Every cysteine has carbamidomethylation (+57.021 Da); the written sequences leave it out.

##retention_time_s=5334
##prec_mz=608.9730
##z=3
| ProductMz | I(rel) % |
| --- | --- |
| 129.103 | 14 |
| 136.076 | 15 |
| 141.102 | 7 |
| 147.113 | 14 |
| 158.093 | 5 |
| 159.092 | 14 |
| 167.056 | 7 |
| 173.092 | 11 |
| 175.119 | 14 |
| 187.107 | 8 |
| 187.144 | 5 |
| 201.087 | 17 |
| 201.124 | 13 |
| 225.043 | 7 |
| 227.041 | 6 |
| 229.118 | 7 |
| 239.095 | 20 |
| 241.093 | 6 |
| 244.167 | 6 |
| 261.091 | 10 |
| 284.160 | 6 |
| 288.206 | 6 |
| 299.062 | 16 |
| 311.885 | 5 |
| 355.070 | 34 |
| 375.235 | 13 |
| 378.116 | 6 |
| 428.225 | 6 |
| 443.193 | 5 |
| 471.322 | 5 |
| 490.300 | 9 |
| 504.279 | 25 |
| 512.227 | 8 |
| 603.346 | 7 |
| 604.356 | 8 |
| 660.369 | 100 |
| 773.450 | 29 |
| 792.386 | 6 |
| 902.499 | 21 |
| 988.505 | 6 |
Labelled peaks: 175.12 y1, 288.21 y2, 375.24 y3, 504.28 y4, 603.35 y5, 660.37 y6, 773.45 y7, 902.50 y8, 201.12 b2, 158.09 y1-NH3, 284.16 b3-H2O, 229.12 ID internal, 261.09 ME internal, 378.12 DMM internal
Best hit: LSTIDMMMEIGVESLR (confidence 99%)
Precursor mass error: +7.7 ppm; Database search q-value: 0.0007; Precursor neutral mass: 1823.897 Da

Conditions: Protein digestion was performed with trypsin. These are HCD spectra.